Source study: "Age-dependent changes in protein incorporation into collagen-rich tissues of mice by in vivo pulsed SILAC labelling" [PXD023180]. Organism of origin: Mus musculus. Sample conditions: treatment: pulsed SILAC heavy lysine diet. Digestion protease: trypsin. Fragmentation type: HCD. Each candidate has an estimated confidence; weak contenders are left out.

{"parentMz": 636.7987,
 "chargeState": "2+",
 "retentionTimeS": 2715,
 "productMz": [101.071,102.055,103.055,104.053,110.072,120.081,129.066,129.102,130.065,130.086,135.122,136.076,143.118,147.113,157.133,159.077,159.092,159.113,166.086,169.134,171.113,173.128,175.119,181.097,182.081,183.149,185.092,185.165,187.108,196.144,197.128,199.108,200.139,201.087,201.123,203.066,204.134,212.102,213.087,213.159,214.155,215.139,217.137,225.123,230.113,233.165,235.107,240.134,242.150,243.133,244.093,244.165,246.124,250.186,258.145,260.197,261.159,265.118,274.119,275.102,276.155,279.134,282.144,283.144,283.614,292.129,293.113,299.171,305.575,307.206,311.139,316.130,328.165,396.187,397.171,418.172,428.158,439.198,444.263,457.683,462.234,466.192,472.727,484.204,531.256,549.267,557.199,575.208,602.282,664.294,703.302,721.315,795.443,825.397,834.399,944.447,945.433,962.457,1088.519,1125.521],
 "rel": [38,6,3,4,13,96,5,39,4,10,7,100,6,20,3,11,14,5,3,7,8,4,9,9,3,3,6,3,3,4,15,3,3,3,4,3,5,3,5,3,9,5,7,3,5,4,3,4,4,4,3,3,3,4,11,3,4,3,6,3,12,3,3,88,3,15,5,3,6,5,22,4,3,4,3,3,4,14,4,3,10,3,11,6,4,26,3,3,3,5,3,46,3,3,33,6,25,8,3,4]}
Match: FYQIGDSWEK, confident
Elemental formula: C60H81N13O18 | Mass error: +0.5 ppm | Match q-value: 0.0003 | Source protein: Fibronectin (Fn1, P11276) | Organism: Mus musculus | Observed mass: 1271.583 Da | Termini: one end was not made by the enzyme
Interpreted peaks:
ion	m/z
y1	147.113
y2	276.155
y3	462.234
y4	549.267
y5	664.294
y6	721.315
y7	834.399
y8	962.457
y9	1125.521
b2	311.139
b3	439.198
y1-H2O	129.102
y1-NH3	130.086
y2-H2O	258.145
y4-H2O	531.256
y6-H2O	703.302
y8-H2O	944.447
y8-NH3	945.433
y8-H2O++	472.727
a2	283.144
internal IG-CO	143.118
internal IG	171.113
internal DS	203.066
internal QI-CO	214.155
internal QI	242.150
internal SW-CO	246.124
internal SW	274.119
internal YQ	292.129
internal QIG	299.171
internal WE	316.130
imm(Q)	101.071
imm(E)	102.055
imm(F)	120.081
imm(Y)	136.076
imm(W)	159.092